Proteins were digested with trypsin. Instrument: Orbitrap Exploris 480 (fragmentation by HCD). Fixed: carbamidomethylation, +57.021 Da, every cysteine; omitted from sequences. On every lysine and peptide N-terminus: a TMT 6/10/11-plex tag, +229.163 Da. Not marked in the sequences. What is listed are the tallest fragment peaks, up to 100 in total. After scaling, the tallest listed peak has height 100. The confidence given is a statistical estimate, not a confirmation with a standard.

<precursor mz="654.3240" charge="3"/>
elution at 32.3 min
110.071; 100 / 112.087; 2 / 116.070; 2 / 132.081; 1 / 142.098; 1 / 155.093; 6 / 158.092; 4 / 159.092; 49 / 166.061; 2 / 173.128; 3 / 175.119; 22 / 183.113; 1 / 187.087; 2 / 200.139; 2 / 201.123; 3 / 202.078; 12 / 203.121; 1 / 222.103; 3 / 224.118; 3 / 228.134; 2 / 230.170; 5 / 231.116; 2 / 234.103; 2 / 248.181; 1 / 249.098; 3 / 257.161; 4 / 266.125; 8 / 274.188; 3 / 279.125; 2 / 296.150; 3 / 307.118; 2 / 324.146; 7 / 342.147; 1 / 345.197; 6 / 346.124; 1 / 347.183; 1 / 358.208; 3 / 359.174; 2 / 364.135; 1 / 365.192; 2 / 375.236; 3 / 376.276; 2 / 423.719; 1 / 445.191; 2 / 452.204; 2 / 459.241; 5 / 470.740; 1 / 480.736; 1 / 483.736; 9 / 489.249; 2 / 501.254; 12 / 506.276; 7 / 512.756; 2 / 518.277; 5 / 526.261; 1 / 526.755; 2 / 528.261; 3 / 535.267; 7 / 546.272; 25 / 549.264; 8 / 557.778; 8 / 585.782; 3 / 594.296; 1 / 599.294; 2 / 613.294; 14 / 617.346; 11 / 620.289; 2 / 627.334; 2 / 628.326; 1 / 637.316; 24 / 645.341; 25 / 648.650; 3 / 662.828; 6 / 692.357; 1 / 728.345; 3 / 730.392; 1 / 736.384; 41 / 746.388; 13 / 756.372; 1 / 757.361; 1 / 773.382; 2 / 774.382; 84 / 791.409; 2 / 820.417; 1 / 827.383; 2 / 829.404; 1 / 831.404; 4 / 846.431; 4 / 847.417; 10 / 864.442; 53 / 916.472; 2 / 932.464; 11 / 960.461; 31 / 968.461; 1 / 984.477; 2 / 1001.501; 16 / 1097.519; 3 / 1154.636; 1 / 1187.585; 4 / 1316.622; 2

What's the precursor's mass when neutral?
Taking the proton mass 1.00728 off the m/z and then multiplying by 3 gives 1959.950 Da.

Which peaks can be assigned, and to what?
y_1 +R: 175.119
y_2 +V: 274.188
y_3 +T: 375.236
y_4 +M: 506.276
y_5 +M: 637.316
y_6 +V: 736.384
y_7 +Q: 864.442
y_8 +H: 1001.501
y_8^2: 501.254
y_9 +W: 1187.585
y_9^2: 594.296
y_10 +E: 1316.622
b_1 +D: 345.197
b_2 +N: 459.241
b_3 +S: 546.272
b_4 +V: 645.341
b_5 +E: 774.382
b_6 +W: 960.461
b_7 +H: 1097.519
b_7^2: 549.264
b_8^2 +Q: 613.294
b_9^2 +V: 662.828
b_10^2 +M: 728.345
y_1-NH3: 158.092
y_2-NH3: 257.161
y_3-NH3: 358.208
y_4-NH3: 489.249
y_5-NH3: 620.289
y_7-H2O: 846.431
y_7-NH3: 847.417
y_7-H2O^2: 423.719
y_8-NH3: 984.477
y_9-NH3^2: 585.782
b_3-H2O: 528.261
b_4-H2O: 627.334
b_5-H2O: 756.372
b_5-NH3: 757.361
a_3: 518.277
a_4: 617.346
a_5: 746.388
a_6: 932.464
parent-NH3^3: 648.650
internal TV-CO: 173.128
internal TV-H2O: 183.113
internal QV-CO: 200.139
internal TV: 201.123
internal VM-CO: 203.121
internal QV: 228.134
internal VM: 231.116
internal HQ: 266.125
internal WH-CO: 296.150
internal WH: 324.146
internal MMT-H2O: 346.124
internal QVM: 359.174
internal MMT: 364.135
internal HQV: 365.192
internal WHQ: 452.204
Imm-H: 110.071
Imm-R-NH3: 112.087
Imm-W: 159.092
intact tag: 230.170

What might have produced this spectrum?
  DNSVEWHQVMMTVR: confident, 99%

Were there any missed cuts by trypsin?
It has none.

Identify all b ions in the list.
b1, b2, b3, b4, b5, b6, b7, b8, b9 and b10.